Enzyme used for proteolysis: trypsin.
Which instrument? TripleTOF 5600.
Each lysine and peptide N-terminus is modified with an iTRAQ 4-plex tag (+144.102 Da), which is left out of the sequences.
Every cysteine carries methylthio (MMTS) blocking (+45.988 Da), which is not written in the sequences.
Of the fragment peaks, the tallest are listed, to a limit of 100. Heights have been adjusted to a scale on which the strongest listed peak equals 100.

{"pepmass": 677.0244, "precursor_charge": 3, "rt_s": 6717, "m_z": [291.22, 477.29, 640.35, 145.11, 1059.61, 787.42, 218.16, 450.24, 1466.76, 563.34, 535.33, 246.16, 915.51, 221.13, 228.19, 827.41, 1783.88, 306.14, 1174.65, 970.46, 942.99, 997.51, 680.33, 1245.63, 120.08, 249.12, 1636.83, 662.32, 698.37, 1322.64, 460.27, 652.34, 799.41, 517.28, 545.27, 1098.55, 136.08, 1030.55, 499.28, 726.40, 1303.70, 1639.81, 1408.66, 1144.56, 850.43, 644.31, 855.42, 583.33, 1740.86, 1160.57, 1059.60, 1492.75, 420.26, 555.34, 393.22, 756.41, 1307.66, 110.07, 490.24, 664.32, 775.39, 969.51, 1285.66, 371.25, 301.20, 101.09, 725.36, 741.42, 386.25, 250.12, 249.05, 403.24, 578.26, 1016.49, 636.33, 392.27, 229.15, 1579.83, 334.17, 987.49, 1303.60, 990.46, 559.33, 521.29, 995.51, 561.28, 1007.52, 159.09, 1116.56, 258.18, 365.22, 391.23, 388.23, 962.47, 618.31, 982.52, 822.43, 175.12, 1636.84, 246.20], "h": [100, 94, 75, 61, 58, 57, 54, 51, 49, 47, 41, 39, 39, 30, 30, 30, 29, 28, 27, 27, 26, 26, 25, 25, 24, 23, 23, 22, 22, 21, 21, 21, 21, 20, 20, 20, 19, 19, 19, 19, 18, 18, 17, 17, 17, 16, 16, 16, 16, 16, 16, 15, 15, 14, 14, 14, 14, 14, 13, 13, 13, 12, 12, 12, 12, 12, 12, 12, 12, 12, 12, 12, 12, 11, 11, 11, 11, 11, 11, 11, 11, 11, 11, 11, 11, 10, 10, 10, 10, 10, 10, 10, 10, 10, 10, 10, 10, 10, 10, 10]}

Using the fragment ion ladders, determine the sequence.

At charge 3+, a precursor m/z of 677.0244 gives a neutral mass of 2028.051 Da.

The y ions, taken from the C-terminus, build up from water plus a proton (19.018):
y1 291.22: +272.20 = K(+144.10)
y2 477.29: +186.07 = W
y3 640.35: +163.06 = Y
y4 787.42: +147.07 = F
y5 1059.61: +272.19 = K(+144.10)
y6 1174.65: +115.04 = D
y7 1303.70: +129.05 = E
y8 1466.76: +163.06 = Y
y9 1579.83: +113.07 = L/I
y10 1636.84: +57.01 = G
From the final y ion to the full peptide (MH+): 392.22 = a gap that fits F + T, after taking off the terminal +144.10 (order open)

b-ion ladder, read starting at the N-terminus, from a single proton (1.007):
b1 246.16: +245.15 = T with the terminal +144.10
b2 393.22: +147.06 = F
b3 450.24: +57.02 = G
b4 563.34: +113.10 = L/I
b5 726.40: +163.06 = Y
b6 855.42: +129.02 = E
b7 970.46: +115.04 = D

The matched peptide is TFGLYEDKFYWK, calculated mass 2028.072 Da. The steps do not tell L from I, so the letters chosen there are not shown by the ladders.

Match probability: 99%
Fragment assignments: 291.22 is y1, 477.29 is y2, 640.35 is y3, 787.42 is y4, 1059.61 is y5, 1174.65 is y6, 1303.70 is y7, 652.34 is y7++, 1466.76 is y8, 1579.83 is y9, 1636.84 is y10, 246.16 is b1, 393.22 is b2, 450.24 is b3, 563.34 is b4, 726.40 is b5, 855.42 is b6, 970.46 is b7, 460.27 is y2-NH3, 1285.66 is y7-H2O, 725.36 is y8-NH3++, 218.16 is a1, 365.22 is a2, 535.33 is a4, 334.17 is internal GLY, 583.33 is internal KFY, 680.33 is internal YEDK, 120.08 is immonium F, 136.08 is immonium Y, 159.09 is immonium W